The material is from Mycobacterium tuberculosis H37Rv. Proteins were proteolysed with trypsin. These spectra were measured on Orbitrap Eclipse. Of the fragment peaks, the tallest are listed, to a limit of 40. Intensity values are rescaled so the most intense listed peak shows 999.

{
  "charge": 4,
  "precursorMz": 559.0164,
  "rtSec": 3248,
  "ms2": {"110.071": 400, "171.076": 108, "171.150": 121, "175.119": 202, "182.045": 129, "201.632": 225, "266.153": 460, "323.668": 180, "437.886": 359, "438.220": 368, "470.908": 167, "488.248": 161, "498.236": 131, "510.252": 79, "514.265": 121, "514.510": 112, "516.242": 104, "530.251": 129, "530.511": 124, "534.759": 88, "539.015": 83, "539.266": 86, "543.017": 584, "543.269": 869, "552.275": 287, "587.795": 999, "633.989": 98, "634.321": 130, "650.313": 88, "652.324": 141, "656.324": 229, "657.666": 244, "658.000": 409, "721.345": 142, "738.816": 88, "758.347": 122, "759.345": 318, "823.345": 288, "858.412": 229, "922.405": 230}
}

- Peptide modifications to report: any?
  Yes, oxidation on M2.

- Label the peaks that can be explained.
  Imm-H = 110.071 | y1 = 175.119 | y3++ = 201.632 | y4++ = 266.153 | y5++ = 323.668 | y11+++ = 437.886 | y11+++ isotope = 438.220 | y12+++ = 470.908 | y8++ = 488.248 | precursor-CH4SO++++ = 543.017 | y9-H2O++ = 543.269 | y9++ = 552.275 | y10++ = 587.795 | y16+++ = 633.989 | y16+++ isotope = 634.321 | y11++ = 656.324 | y17+++ = 657.666 | y17+++ isotope = 658.000 | y6-NH3 = 758.347 | b7-CH4SO = 759.345 | b7 = 823.345 | b8-CH4SO = 858.412 | b8 = 922.405

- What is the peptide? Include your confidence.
  DM(ox)AGRFEVHAQTVEDEARR, near certain